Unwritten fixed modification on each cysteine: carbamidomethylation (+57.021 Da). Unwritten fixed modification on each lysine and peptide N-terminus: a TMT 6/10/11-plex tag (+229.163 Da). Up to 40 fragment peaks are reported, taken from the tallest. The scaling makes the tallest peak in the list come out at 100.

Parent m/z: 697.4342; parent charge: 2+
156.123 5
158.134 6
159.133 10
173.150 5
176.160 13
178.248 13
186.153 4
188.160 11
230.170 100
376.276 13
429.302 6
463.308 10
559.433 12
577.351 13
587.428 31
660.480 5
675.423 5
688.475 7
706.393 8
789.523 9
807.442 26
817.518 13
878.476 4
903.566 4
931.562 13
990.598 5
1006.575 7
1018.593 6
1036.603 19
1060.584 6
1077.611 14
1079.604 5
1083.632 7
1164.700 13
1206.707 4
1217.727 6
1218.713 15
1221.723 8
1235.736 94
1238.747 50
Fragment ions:
  376.276 y1
  463.308 y2
  807.442 y6
  587.428 b1
  931.562 b5
  1018.593 b6
  559.433 a1
  903.566 a5
  990.598 a6
  230.170 intact tag
Sequences that fit:
- KSDAASK [70%]
Precursor neutral mass: 1392.854 Da

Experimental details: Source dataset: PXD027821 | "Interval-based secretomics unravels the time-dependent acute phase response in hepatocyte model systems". Species: Homo sapiens. Digestion: trypsin. Spectrometer: Q Exactive.